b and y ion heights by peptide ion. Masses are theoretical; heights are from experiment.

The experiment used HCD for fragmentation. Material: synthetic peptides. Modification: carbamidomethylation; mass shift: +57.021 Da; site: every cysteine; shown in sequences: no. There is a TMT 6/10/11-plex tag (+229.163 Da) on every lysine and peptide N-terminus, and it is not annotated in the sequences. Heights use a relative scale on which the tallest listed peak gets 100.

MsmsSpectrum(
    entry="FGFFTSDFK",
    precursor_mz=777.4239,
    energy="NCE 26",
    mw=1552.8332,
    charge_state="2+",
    MZ=np.array([376.276, 377.239, 434.260, 523.344, 581.328, 638.371, 725.403, 728.397, 826.451, 829.445, 916.477, 973.519, 1031.504, 1120.588, 1177.609, 1178.572]),
    height=np.array([11, 23, 8, 100, 22, 5, 13, 14, 17, 9, 4, 22, 86, 8, 22, 15]),
    assignment=["y1", "b1", "b2", "y2", "b3", "y3", "y4", "b4", "y5", "b5", "b6", "y6", "b7", "y7", "y8", "b8"]
)

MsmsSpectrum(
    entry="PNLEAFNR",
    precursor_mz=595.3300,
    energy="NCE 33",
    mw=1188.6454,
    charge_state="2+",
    MZ=np.array([175.119, 441.266, 507.267, 554.350, 636.310, 683.393, 749.394, 754.430, 863.437, 901.498, 1015.541]),
    height=np.array([80, 20, 90, 30, 20, 100, 10, 80, 10, 30, 40]),
    assignment=["y1", "b2", "y4", "b3", "y5", "b4", "y6", "b5", "y7", "b6", "b7"]
)

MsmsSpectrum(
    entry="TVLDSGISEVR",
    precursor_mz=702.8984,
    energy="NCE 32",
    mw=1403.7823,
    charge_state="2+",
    MZ=np.array([175.119, 274.187, 331.218, 403.230, 430.286, 490.262, 543.370, 603.346, 658.397, 660.367, 745.429, 747.400, 802.451, 862.427, 915.535, 975.511, 1002.567, 1074.579, 1131.609, 1230.678]),
    height=np.array([46, 90, 37, 3, 30, 4, 17, 2, 87, 6, 9, 100, 36, 17, 21, 24, 12, 23, 38, 13]),
    assignment=["y1", "y2", "b1", "y3", "b2", "y4", "b3", "y5", "b4", "y6", "b5", "y7", "b6", "y8", "b7", "y9", "b8", "y10", "b9", "b10"]
)

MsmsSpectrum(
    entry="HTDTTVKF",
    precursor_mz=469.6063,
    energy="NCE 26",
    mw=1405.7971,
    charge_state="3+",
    MZ=np.array([166.086, 234.642, 292.156, 342.679, 367.229, 393.203, 468.277, 523.344, 583.304, 621.366, 622.413, 684.351, 723.460, 785.399, 824.508, 939.535]),
    height=np.array([8, 2, 31, 19, 10, 13, 5, 100, 18, 12, 36, 13, 15, 24, 9, 1]),
    assignment=["y1", "b2²⁺", "b3²⁺", "b4²⁺", "b1", "b5²⁺", "b2", "y2", "b3", "b7²⁺", "y3", "b4", "y4", "b5", "y5", "y6"]
)

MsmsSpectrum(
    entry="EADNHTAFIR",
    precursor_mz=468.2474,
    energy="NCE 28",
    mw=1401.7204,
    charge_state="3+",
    MZ=np.array([175.119, 288.203, 359.213, 372.711, 398.693, 429.733, 435.271, 449.217, 484.735, 506.309, 522.765, 545.277, 558.270, 607.356, 614.812, 659.320, 744.415, 796.379]),
    height=np.array([20, 5, 5, 21, 44, 36, 19, 36, 12, 86, 3, 93, 8, 100, 4, 81, 4, 2]),
    assignment=["y1", "y2", "b1", "y6²⁺", "b5²⁺", "y7²⁺", "y3", "b6²⁺", "b7²⁺", "y4", "y9²⁺", "b3", "b8²⁺", "y5", "b9²⁺", "b4", "y6", "b5"]
)

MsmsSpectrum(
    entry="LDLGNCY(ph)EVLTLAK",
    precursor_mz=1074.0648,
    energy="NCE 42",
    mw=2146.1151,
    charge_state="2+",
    MZ=np.array([343.254, 376.276, 447.313, 458.281, 560.397, 571.365, 628.387, 661.445, 742.430, 774.529, 873.597, 902.460, 1145.490, 1274.533, 1373.601]),
    height=np.array([29, 67, 31, 100, 15, 12, 13, 16, 18, 12, 8, 10, 5, 10, 5]),
    assignment=["b1", "y1", "y2", "b2", "y3", "b3", "b4", "y4", "b5", "y5", "y6", "b6", "b7", "b8", "b9"]
)

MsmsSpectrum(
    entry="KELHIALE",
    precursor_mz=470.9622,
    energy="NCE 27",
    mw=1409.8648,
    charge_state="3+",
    MZ=np.array([148.060, 261.145, 332.182, 358.739, 415.281, 483.810, 540.352, 575.871, 632.413]),
    height=np.array([9, 18, 2, 3, 5, 100, 27, 62, 6]),
    assignment=["y1", "y2", "y3", "b2²⁺", "b3²⁺", "b4²⁺", "b5²⁺", "b6²⁺", "b7²⁺"]
)

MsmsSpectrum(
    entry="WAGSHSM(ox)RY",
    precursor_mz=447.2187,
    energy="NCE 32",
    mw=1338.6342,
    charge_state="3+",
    MZ=np.array([182.081, 338.182, 355.158, 384.703, 398.674, 416.250, 428.219, 462.703, 485.218, 487.287, 544.308, 572.250, 631.340, 709.309, 853.362]),
    height=np.array([12, 6, 10, 15, 3, 15, 7, 3, 4, 22, 60, 42, 100, 3, 3]),
    assignment=["y1", "y2", "y5²⁺", "b5²⁺", "y6²⁺", "b1", "b6²⁺", "y8²⁺", "y3", "b2", "b3", "y4", "b4", "y5", "y7"]
)

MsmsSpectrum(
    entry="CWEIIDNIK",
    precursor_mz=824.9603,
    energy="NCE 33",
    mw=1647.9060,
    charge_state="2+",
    MZ=np.array([376.276, 390.201, 489.360, 576.280, 603.403, 705.323, 718.430, 818.407, 831.514, 931.491, 944.598, 1046.518, 1073.640, 1160.561, 1259.720, 1273.645]),
    height=np.array([62, 65, 31, 9, 100, 77, 45, 69, 47, 35, 36, 89, 12, 28, 33, 13]),
    assignment=["y1", "b1", "y2", "b2", "y3", "b3", "y4", "b4", "y5", "b5", "y6", "b6", "y7", "b7", "y8", "b8"]
)

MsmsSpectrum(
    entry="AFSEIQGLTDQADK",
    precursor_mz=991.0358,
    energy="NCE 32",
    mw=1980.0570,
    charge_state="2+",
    MZ=np.array([301.207, 376.276, 448.276, 491.303, 535.308, 562.340, 664.350, 690.398, 777.434, 805.425, 905.493, 906.473, 962.514, 1019.557, 1075.599, 1076.578, 1176.646, 1204.637, 1291.673, 1317.721, 1419.732, 1446.764, 1490.769, 1533.796, 1605.796, 1680.864]),
    height=np.array([34, 100, 26, 18, 16, 16, 67, 54, 43, 15, 43, 39, 26, 9, 24, 46, 8, 20, 32, 15, 7, 6, 5, 11, 18, 7]),
    assignment=["b1", "y1", "b2", "y2", "b3", "y3", "b4", "y4", "b5", "y5", "b6", "y6", "b7", "y7", "b8", "y8", "b9", "y9", "b10", "y10", "b11", "y11", "b12", "y12", "b13", "y13"]
)

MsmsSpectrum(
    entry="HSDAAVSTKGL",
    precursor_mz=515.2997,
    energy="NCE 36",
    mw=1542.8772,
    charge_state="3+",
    MZ=np.array([132.102, 189.123, 227.634, 285.148, 320.666, 356.185, 367.229, 367.734, 405.719, 449.235, 454.261, 546.381, 569.288, 640.325, 647.429, 678.388, 706.899, 711.362, 734.461, 810.431, 833.529, 897.463, 904.567]),
    height=np.array([2, 6, 1, 45, 100, 65, 7, 2, 4, 5, 3, 26, 20, 34, 23, 2, 3, 95, 64, 9, 8, 1, 1]),
    assignment=["y1", "y2", "b2²⁺", "b3²⁺", "b4²⁺", "b5²⁺", "b1", "y5²⁺", "b6²⁺", "b7²⁺", "b2", "y3", "b3", "b4", "y4", "b9²⁺", "b10²⁺", "b5", "y5", "b6", "y6", "b7", "y7"]
)